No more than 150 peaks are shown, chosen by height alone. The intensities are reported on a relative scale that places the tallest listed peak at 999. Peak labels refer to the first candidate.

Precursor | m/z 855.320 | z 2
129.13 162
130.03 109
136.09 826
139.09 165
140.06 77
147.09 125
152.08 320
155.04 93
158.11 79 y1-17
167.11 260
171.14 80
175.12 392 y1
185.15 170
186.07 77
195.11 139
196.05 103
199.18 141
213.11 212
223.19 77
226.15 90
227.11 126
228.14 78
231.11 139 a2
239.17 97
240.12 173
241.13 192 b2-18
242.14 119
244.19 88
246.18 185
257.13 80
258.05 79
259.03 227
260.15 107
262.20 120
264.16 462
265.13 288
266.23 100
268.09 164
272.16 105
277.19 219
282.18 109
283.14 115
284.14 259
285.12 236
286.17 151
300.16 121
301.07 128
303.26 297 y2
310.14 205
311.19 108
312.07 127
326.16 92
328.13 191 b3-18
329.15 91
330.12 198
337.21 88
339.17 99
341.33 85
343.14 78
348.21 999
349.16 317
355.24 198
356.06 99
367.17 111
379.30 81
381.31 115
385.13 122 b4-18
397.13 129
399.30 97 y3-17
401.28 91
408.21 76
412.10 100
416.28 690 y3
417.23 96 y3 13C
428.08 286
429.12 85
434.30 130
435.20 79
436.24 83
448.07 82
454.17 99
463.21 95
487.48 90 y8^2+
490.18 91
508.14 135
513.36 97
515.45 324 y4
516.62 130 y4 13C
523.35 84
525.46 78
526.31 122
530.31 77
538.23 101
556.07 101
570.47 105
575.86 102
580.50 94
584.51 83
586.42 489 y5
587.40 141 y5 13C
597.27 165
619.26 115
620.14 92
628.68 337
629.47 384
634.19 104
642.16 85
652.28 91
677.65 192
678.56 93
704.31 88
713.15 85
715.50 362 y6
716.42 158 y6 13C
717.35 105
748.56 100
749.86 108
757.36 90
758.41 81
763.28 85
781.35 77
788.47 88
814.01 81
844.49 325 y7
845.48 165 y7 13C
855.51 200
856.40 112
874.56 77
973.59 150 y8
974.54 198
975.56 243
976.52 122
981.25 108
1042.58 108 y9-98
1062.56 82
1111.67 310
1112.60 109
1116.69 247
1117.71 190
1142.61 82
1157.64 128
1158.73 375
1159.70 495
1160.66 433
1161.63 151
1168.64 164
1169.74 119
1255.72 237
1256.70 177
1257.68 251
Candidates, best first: {"EESGS[+79.9663]S[+79.9663]EEEAVLQR": "toss-up", "EES[+79.9663]GS[+79.9663]SEEEAVLQR": "long shot", "EES[+79.9663]GSS[+79.9663]EEEAVLQR": "long shot"}
Source protein: HIRA-interacting protein 3 (Hirip3, Q8BLH7)
Residues: 203-216

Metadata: Material from Mus musculus was analysed. Tandem mass spectra were obtained on Orbitrap Fusion Lumos. MS2 resolution: low (0.5 m/z tolerance).